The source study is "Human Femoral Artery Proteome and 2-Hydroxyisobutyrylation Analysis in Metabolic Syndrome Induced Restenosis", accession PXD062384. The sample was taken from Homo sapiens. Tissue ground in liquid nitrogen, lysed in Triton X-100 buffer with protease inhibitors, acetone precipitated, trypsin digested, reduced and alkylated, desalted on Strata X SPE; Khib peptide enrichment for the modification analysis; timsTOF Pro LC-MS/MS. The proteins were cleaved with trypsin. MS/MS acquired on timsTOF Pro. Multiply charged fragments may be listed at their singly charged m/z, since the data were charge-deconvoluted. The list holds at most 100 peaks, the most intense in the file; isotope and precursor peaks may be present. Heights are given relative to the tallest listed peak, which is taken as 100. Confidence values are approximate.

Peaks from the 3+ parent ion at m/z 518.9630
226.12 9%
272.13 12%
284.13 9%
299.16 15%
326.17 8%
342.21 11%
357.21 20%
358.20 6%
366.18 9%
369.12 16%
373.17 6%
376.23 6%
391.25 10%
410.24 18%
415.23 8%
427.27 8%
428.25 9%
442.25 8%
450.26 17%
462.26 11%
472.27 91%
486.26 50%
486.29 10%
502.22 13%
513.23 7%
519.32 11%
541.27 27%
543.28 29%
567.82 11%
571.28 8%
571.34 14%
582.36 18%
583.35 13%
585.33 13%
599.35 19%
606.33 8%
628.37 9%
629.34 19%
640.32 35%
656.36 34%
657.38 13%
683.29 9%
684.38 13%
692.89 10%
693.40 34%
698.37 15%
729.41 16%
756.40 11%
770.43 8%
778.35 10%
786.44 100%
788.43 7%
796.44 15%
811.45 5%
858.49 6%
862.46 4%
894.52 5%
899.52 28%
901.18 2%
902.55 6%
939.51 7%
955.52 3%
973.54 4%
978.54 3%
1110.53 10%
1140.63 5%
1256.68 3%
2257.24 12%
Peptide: AVKDELLGEKPEVK
Estimated probability: 98%
Competing matches: none in contention
Molecular formula: C69H119N17O23 | Matched intensity: 47% | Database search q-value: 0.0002 | Source protein: Nuclear factor 1 C-type (NFIC, P08651) | Residues: 56-69 | Taxon: Homo sapiens | Measured neutral mass: 1553.867 Da
Interpreted peaks:
y3-H2O	357.21
y3-NH3	358.20
internal LGEK	428.25
y8^2	450.26
y12^3	462.26
y4	472.27
internal KDEL	486.26
b5	543.28
y5-H2O	582.36
y5-NH3	583.35
a6	628.37
b6	656.36
y12-NH3^2	684.38
y12^2	692.89
y6	729.41
y7	786.44
y8	899.52
b9	955.52
y11	1256.68